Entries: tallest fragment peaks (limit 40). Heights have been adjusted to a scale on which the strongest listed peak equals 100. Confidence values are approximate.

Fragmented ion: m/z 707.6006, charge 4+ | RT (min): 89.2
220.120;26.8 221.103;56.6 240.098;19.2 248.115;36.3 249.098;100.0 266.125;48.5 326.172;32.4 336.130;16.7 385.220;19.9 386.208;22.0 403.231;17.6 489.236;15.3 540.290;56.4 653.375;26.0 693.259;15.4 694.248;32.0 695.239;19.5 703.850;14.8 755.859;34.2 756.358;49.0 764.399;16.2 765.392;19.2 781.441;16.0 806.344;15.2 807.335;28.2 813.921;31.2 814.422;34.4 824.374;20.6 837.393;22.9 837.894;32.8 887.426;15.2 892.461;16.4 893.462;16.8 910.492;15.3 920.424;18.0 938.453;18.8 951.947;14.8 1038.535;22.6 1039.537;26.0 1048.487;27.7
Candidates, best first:
* QHSQDDIIQHPLDYVEQQIHQQK - probable, 90%
PTMs: none
Elemental formula: C122H187N37O41
Calculated monoisotopic mass: 2826.3685 Da
Precursor mass error: +1.7 ppm
Cleavages seen: 5 of 22
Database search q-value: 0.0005
Peak labels:
- b2-H2O, 248.12
- b2-NH3, 249.10
- b2, 266.13
- internal-PLD, 326.17
- b3-NH3, 336.13
- y3-H2O, 385.22
- y3-NH3, 386.21
- y3, 403.23
- internal-PLDY, 489.24
- y4, 540.29
- y5, 653.38
- b6-H2O, 693.26
- b6-NH3, 694.25
- b7-H2O, 806.34
- b7-NH3, 807.34
- y7-NH3, 892.46
- y7-NH3 iso1, 893.46
- y8, 1038.54
- y8 iso1, 1039.54

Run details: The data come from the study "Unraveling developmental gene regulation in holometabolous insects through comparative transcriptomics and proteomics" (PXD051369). The sample is from Bombyx mori. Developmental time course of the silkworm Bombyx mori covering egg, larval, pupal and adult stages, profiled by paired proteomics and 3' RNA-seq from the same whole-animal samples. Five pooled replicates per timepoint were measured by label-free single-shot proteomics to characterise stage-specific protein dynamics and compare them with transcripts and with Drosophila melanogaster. The sample: material: whole animal; time: egg, freshly laid (white); stage: egg. Digest: trypsin. Fragmentation: HCD; instrument: Orbitrap Exploris 480.